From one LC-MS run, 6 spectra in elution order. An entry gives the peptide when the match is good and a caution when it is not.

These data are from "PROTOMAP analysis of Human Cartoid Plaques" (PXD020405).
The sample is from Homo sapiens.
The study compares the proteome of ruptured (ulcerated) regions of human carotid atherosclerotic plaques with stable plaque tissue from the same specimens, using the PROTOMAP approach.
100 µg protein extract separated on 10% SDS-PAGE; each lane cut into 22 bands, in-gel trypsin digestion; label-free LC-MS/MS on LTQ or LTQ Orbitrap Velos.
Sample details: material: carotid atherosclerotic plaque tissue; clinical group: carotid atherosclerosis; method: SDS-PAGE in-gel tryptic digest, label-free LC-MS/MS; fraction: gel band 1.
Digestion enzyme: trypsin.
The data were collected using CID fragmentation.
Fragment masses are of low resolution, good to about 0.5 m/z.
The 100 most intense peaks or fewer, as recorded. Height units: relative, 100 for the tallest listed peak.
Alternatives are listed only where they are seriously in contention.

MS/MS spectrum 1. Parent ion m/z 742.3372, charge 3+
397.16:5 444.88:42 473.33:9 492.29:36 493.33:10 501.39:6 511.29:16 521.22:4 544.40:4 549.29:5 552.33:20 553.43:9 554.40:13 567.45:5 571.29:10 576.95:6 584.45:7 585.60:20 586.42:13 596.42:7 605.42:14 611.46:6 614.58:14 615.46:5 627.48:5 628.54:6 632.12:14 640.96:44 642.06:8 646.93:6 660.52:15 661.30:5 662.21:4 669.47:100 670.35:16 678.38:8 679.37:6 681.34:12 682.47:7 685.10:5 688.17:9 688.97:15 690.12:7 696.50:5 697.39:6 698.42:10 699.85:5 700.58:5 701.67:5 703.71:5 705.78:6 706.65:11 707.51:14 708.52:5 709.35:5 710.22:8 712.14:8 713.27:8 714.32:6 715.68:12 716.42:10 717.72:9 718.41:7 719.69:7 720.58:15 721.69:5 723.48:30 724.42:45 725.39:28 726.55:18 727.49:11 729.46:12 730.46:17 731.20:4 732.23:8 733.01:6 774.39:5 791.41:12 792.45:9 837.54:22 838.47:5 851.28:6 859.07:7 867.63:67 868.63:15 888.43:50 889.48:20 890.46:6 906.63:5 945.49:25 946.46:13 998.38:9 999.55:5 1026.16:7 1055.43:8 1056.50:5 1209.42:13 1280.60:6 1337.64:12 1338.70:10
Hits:
1) RGPP[Oxidation]GAP[Oxidation]GEM[Oxidation]GPQGPP[Oxidation]GEP[Oxidation]GFR [0.70]
2) another sequence or form [0.30]
Ion assignments: y8(2+) = 444.88, y9(2+) = 473.33, y4 = 492.29, y4 isotope = 493.33, b6 = 552.33, b6 isotope = 553.43, y12(2+) = 614.58, b13(2+) = 640.96, b14(2+) = 669.47, y6 = 678.38, y13(2+) = 688.17, b15(2+) = 717.72, y7 = 791.41, y16(2+) = 837.54, b9 = 851.28, b18(2+) = 867.63, y8 = 888.43, y8 isotope = 889.48, y9 = 945.49, y9 isotope = 946.46, b10 = 998.38, b10 isotope = 999.55, b13 = 1280.60, b14 = 1337.64, b14 isotope = 1338.70

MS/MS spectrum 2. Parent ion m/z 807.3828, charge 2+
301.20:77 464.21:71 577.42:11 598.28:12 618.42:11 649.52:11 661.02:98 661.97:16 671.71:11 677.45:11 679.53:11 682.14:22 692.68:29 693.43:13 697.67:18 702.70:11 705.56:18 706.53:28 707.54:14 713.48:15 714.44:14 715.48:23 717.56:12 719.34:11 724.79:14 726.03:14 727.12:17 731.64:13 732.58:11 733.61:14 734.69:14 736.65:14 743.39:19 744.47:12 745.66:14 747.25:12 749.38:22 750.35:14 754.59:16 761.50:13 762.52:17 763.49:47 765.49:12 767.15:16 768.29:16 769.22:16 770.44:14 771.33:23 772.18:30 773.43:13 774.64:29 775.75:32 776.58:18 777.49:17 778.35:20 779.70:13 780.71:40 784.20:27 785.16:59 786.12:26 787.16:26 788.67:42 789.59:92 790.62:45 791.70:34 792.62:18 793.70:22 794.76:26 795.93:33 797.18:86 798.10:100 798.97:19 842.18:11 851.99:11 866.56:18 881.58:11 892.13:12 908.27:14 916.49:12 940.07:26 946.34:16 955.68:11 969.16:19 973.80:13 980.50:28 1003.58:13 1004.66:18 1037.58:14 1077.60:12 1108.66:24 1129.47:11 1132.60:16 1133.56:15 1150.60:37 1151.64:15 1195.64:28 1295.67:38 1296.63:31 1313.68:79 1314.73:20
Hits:
1) IASFSQNC[Propionamide]DIYPGK [0.70]
2) another sequence or form [0.30]
Ion assignments: y3 = 301.20, y4 = 464.21, y5 = 577.42, y12(2+) = 715.48, parent-H2O(2+) = 798.10, y7 = 866.56, y8 = 980.50, b9 = 1037.58, y9 = 1108.66, b10-H2O = 1132.60, b10 = 1150.60, b10 isotope = 1151.64, y10 = 1195.64, b11-H2O = 1295.67, b11-H2O isotope = 1296.63, b11 = 1313.68, b11 isotope = 1314.73

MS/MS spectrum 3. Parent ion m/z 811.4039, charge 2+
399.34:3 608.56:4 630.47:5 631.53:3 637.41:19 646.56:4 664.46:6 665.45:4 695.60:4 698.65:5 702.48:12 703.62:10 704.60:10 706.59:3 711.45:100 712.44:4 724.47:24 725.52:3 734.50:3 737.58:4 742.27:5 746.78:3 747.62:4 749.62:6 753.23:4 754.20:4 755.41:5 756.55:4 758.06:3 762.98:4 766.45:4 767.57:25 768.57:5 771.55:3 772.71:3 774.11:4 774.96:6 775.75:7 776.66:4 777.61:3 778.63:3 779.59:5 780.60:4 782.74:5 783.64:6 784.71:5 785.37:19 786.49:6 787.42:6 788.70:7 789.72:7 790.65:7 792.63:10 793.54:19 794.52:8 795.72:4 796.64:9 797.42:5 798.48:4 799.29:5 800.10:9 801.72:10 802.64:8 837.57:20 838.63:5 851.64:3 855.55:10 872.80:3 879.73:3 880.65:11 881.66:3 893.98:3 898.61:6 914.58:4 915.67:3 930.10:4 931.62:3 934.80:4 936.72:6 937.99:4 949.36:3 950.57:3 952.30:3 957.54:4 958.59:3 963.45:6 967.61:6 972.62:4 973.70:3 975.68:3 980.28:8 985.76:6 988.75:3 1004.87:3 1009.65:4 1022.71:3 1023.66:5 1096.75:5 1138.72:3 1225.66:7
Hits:
1) SLPVSDSVLSGFEQ[Deamidated]R [0.95]
PTMs: deamidation on Q14; Formula: C70H112N18O26; Intensity explained: 41%
Ion assignments: y5 = 637.41, y13-H2O(2+) = 702.48, y13(2+) = 711.45, y6 = 724.47, y6 isotope = 725.52, b8-H2O = 767.57, b8-H2O isotope = 768.57, b8 = 785.37, b8 isotope = 786.49, y7 = 837.57, y7 isotope = 838.63, b9-H2O = 880.65, b9-H2O isotope = 881.66, b9 = 898.61, b10-H2O = 967.61, b10 = 985.76, y9 = 1023.66, y10 = 1138.72, y11 = 1225.66

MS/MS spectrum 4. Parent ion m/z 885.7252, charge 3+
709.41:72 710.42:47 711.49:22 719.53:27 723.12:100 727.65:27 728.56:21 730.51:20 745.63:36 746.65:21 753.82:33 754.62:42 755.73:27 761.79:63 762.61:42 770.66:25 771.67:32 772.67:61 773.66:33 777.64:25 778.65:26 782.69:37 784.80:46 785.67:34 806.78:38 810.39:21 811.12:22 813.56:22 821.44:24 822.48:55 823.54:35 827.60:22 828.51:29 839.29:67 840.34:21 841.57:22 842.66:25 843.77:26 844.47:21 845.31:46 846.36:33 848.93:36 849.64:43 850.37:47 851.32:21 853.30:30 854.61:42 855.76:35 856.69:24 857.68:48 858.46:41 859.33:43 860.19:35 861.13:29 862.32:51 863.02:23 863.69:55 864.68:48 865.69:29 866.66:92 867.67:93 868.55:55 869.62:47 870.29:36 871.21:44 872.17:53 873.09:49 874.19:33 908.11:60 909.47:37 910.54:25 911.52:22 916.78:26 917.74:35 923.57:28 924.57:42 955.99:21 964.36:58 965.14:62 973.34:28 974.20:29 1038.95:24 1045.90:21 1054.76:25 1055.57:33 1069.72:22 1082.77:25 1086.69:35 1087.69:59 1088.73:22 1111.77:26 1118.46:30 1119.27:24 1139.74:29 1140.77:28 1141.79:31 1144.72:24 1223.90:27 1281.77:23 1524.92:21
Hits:
1) DC[Carbamidomethyl]SQAM[Oxidation]LNGDTTSGLYTIYLN[Deamidated]GDK as its M+1 isotope [0.25]
2) DC[Carbamidomethyl]SQAM[Oxidation]LN[Deamidated]GDTTSGLYTIYLNGDK as its M+1 isotope [0.10]
3) another sequence or form [0.65]
Ion assignments, taking the likeliest candidate: b6 = 709.41, b15(2+) = 784.80, b7 = 822.48, b17(2+) = 916.78, y8 = 924.57, b18(2+) = 973.34, b19(2+) = 1054.76, y9-H2O = 1069.72, y20(2+) = 1082.77, y9 = 1087.69, y9 isotope = 1088.73

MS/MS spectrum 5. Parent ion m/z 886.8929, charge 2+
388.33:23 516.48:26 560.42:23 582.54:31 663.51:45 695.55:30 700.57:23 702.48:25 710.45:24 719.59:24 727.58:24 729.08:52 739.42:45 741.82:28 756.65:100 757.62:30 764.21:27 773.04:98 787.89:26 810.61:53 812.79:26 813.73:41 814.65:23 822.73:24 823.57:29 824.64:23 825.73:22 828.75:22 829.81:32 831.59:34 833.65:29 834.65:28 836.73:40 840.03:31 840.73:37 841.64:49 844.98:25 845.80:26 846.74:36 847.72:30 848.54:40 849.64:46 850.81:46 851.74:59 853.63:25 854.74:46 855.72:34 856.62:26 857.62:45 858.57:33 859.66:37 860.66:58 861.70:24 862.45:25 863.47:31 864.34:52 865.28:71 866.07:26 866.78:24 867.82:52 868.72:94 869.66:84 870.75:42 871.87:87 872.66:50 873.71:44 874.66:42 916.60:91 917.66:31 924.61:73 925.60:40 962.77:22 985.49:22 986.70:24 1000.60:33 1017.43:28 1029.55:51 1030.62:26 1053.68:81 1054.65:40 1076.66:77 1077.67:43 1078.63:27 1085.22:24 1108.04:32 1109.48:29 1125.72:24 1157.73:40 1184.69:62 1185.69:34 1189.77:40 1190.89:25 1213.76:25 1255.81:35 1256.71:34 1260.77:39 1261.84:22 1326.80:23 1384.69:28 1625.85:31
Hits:
1) NLC[Carbamidomethyl]EAMENFM[Oxidation]QQLK as its M+1 isotope [0.99]
PTMs: carbamidomethylation on C3 and oxidation on M10; Formula: C73H118N20O25S3; Intensity explained: 20%
Ion assignments: b3 or y3 = 388.33, y4 = 516.48, a5 = 560.42, y5 = 663.51, b6-NH3 = 702.48, y12(2+) = 773.04, y6 = 810.61, b7 = 848.54, y7 = 924.61, y7 isotope = 925.60, y8 = 1053.68, y8 isotope = 1054.65, b9 = 1109.48, y9 = 1184.69, y9 isotope = 1185.69, y10 = 1255.81, b11 or y11 = 1384.69, b13 = 1625.85

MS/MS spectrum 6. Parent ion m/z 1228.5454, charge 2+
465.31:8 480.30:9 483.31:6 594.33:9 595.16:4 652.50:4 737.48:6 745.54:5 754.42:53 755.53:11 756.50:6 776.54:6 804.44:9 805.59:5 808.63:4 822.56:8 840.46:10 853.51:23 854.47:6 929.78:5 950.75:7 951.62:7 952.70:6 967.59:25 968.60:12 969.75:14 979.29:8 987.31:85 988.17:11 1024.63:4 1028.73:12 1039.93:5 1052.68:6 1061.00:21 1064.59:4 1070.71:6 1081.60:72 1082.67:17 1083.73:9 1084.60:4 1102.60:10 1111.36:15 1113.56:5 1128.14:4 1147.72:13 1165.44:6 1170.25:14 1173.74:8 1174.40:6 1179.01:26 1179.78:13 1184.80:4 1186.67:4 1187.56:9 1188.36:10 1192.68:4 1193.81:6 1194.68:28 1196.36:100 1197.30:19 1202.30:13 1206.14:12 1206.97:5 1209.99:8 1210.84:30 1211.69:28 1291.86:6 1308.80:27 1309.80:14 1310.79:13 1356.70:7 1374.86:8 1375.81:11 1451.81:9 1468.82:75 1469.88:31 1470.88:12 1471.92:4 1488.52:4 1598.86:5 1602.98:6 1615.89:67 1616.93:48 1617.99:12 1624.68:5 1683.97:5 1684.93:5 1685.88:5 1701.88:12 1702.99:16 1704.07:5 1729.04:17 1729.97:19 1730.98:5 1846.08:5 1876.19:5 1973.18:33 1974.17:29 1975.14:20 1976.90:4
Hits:
1) FSTM[Oxidation]PFLFC[Carbamidomethyl]NINNVC[Carbamidomethyl]NFASR as its M+1 isotope [0.55]
2) FSTM[Oxidation]PFLFC[Carbamidomethyl]N[Deamidated]INNVC[Carbamidomethyl]NFASR [0.25]
3) another sequence or form [0.20]
A deamidated peptide is hard to tell from a heavier isotope of the unmodified one.
Ion assignments, taking the likeliest candidate: b4-H2O = 465.31, y4 = 480.30, b4 = 483.31, y5 = 594.33, y5 isotope = 595.16, y6-NH3 = 737.48, y6 = 754.42, y6 isotope = 755.53, y13(2+) = 808.63, b7-H2O = 822.56, b7 = 840.46, y7 = 853.51, y7 isotope = 854.47, y8 = 967.59, y8 isotope = 968.60, y16(2+) = 987.31, y9-NH3 = 1064.59, y9 = 1081.60, y9 isotope = 1082.67, y18(2+) = 1111.36, b9 = 1147.72, y10 = 1194.68, y11 = 1308.80, y11 isotope = 1309.80, b11-H2O = 1356.70, b11 = 1374.86, y12-NH3 = 1451.81, y12 = 1468.82, y12 isotope = 1469.88, y13-NH3 = 1598.86, b13 = 1602.98, y13 = 1615.89, y13 isotope = 1616.93, b14-H2O = 1683.97, b14 = 1701.88, y14 = 1729.04, y14 isotope = 1729.97, y16 = 1973.18, y16 isotope = 1974.17